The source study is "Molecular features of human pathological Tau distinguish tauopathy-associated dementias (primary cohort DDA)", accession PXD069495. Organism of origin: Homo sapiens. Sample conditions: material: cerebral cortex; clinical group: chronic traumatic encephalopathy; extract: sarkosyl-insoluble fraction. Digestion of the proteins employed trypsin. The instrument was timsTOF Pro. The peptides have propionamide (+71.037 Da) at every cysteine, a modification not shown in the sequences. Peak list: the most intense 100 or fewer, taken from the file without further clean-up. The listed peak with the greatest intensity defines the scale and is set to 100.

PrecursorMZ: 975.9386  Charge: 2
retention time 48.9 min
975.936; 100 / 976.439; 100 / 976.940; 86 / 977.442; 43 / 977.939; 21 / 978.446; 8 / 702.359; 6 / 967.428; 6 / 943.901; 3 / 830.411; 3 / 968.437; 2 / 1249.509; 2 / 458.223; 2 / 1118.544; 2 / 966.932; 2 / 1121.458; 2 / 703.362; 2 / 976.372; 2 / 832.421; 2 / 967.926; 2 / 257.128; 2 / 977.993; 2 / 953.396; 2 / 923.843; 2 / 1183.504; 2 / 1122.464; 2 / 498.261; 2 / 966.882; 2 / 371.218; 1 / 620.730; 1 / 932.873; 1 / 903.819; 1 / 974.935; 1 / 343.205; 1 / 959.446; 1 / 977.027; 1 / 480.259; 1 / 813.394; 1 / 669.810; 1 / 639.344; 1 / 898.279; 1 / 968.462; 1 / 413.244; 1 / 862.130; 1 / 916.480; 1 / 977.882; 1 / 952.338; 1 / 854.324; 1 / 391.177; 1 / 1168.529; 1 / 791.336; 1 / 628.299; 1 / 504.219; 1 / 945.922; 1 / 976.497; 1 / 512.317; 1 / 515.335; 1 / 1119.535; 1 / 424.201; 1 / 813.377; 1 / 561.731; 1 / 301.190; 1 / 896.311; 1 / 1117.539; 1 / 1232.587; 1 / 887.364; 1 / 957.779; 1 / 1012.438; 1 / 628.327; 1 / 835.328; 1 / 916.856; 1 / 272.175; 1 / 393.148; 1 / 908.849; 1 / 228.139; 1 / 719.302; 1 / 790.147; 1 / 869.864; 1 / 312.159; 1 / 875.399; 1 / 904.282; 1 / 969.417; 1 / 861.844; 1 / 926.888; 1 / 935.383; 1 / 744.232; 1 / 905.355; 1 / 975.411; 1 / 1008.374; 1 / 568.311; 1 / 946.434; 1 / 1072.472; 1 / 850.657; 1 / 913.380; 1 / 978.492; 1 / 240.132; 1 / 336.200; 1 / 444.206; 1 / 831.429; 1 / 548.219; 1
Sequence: KEAESCDCLQGFQLTH - 99%
Mods: only the fixed ones; Formula: C81H127N23O29S2; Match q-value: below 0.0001; Specificity: one end was not made by the enzyme; Residues the ladder does not order: K1-E4, S5-C6, G11-F12, T15-H16
Peak annotations:
mz,ion
240.132,b2-18
257.128,y2
301.190,a3
312.159,b3-17
458.223,b4
480.259,y4-18
498.261,y4
628.299,y5-17
702.359,y6
703.362,y6 M+1
719.302,b6
791.336,b13(2+)
813.394,y7-17
830.411,y7
966.932,precursor-18(2+)
967.428,precursor-17(2+)
967.926,precursor-17(2+) M+1
975.936,precursor(2+)
976.439,precursor(2+) M+1
976.940,precursor(2+) M+2
977.442,precursor(2+) M+3
1008.374,b8
1117.539,y9
1121.458,b9
1122.464,b9 M+1
1232.587,y10
1249.509,b10